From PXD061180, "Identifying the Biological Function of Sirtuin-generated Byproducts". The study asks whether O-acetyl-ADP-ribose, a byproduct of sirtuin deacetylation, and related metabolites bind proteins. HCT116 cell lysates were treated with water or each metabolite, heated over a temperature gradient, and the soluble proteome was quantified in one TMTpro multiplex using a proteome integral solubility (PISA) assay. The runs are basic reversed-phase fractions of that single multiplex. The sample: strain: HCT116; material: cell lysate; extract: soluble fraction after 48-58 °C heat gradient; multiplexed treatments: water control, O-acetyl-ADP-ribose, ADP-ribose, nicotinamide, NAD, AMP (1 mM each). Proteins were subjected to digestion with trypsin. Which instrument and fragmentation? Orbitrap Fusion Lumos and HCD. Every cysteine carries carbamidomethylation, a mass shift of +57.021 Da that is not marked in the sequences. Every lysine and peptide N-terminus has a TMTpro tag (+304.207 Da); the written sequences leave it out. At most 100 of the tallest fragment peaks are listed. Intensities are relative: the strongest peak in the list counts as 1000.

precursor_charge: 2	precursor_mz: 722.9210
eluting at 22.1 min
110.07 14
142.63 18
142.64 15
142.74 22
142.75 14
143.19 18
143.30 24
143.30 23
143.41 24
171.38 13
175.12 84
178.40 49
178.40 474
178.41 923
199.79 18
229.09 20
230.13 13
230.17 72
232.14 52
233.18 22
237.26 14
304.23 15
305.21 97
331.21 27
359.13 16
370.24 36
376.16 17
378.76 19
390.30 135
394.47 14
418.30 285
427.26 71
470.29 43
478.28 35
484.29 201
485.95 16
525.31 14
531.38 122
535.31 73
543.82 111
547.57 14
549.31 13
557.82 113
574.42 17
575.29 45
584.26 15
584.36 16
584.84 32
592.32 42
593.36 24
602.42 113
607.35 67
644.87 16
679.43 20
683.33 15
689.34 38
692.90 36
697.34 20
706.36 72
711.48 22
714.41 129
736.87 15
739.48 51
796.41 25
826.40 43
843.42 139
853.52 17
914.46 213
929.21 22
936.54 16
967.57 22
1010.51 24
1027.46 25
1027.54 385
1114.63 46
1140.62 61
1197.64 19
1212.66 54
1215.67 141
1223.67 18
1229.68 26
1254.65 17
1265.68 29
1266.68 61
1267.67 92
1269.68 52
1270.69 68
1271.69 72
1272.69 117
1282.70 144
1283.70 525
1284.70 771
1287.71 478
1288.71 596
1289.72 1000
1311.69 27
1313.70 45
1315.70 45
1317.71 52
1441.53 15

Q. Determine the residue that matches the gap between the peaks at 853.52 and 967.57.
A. Taking the difference yields 114.05, in agreement with asparagine (N), residue mass 114.04.

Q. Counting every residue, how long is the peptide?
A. Residue count: 10.

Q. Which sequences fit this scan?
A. ILAHNNFVGR
Confidence: 99%

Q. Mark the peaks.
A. {"immonium H": 110.07, "y1": 175.12, "y2": 232.14, "tag ion": 305.21, "y3": 331.21, "int(NNF)": 376.16, "a1": 390.30, "b1": 418.30, "b5(2+)": 427.26, "y4": 478.28, "b6(2+)": 484.29, "b2": 531.38, "b7-NH3(2+)": 549.31, "b7(2+)": 557.82, "a3": 574.42, "y5-NH3": 575.29, "y5": 592.32, "b3": 602.42, "b8(2+)": 607.35, "y6-NH3": 689.34, "y6": 706.36, "a4": 711.48, "prec-NH3(2+)": 714.41, "b4": 739.48, "y7-NH3": 826.40, "y7": 843.42, "b5": 853.52, "y8": 914.46, "b6": 967.57, "y9-NH3": 1010.51, "y9": 1027.54, "b7": 1114.63}

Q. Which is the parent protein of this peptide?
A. Insulin-like growth factor 2 mRNA-binding protein 1 (IGF2BP1, Q9NZI8), residues 281 to 290; number of other genes with the same peptide: 1.

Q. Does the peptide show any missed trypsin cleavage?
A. Zero missed sites.

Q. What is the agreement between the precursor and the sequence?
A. Since the calculated m/z is 722.9208, the error works out to +0.2 ppm.

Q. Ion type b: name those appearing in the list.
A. b1, b2, b3, b4, b5, b6, b7 and b8.